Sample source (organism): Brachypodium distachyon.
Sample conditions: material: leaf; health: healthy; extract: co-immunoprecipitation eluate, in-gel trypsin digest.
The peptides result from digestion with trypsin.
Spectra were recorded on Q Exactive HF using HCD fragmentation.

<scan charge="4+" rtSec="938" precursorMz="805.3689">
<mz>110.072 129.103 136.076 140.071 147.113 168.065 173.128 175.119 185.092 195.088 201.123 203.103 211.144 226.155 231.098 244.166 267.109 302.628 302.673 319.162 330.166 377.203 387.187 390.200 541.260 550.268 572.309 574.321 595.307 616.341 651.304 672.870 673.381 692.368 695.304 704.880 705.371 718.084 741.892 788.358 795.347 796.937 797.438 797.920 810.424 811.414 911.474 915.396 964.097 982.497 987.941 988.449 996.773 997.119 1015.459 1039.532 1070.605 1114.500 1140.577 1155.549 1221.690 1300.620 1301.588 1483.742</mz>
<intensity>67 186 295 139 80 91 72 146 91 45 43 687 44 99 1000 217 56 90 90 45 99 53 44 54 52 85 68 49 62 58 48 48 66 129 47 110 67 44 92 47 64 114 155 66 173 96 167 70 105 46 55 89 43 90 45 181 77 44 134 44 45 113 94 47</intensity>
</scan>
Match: TEVGYSQGAVHDPAYEDVC[Carbamidomethyl]TGATGHNEVVR, 90%
Chemical formula: C135H204N40O50S | Calculated monoisotopic mass: 3217.4371 Da | Precursor error: +2.9 ppm | Cleavages seen: 14 of 29 | Protein's organism: Brachypodium distachyon | Neutral mass: 3217.446 Da
Fragment assignments: 110.072 immonium H; 136.076 immonium Y; 175.119 y1; 195.088 int GH; 203.103 a2; 231.098 b2; 330.166 b3; 377.203 y6++; 387.187 b4; 616.341 y5; 788.358 b15++; 810.424 y7; 911.474 y8; 982.497 y9; 987.941 y18++; 988.449 y18++ isotope; 1015.459 b29+++; 1039.532 y10; 1140.577 y11; 1300.620 y12